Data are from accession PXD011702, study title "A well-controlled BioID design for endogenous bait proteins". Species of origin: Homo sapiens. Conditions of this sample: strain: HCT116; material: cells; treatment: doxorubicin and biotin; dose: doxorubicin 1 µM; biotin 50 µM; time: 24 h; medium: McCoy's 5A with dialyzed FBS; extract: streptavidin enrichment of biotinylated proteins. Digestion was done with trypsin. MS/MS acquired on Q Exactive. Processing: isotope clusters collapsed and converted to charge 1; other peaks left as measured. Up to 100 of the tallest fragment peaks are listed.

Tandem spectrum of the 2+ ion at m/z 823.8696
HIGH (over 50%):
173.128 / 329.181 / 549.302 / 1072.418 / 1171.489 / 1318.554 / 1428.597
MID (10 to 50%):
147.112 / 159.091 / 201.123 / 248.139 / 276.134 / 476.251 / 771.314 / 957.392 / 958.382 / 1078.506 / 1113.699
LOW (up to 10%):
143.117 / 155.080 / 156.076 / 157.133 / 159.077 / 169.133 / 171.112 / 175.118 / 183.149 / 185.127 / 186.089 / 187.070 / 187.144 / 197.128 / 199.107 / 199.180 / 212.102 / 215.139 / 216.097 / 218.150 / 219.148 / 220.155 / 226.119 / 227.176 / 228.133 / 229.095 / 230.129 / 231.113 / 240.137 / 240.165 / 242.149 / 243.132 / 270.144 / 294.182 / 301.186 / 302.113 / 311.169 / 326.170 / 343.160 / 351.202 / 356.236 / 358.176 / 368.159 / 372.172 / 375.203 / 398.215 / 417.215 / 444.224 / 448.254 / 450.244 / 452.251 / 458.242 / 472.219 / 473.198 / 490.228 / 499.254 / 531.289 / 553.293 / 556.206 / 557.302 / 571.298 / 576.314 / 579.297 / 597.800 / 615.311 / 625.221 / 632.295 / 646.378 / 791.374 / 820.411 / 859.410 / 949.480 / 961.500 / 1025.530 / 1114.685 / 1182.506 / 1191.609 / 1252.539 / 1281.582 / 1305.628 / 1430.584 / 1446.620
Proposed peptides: {"SIQFVDWC[Cysteinyl]PTGFK": "90%"}
Monoisotopic mass: 1645.7269 Da | Intensity explained: 75% | Bond coverage: 11 of 12 | Observed mass: 1645.725 Da | Order not fixed by the main ion series: S1-I2
Matched peaks: {"y1": 147.112, "int TG": 159.077, "imm W": 159.091, "int PT-CO": 171.112, "a2": 173.128, "int PT": 199.107, "b2": 201.123, "int IQ": 242.149, "int QF-CO": 248.139, "int QF": 276.134, "y2": 294.182, "a3": 301.186, "int DW": 302.113, "b3-H2O": 311.169, "b3": 329.181, "y3": 351.202, "int QFV": 375.203, "a4": 448.254, "y4": 452.251, "b4-H2O": 458.242, "b4": 476.251, "int QFVD": 490.228, "y5-H2O": 531.289, "y5": 549.302, "b5-H2O": 557.302, "y6": 771.314, "y7": 957.392, "y8": 1072.418, "y9": 1171.489, "y10": 1318.554, "y11-H2O": 1428.597, "y11": 1446.620}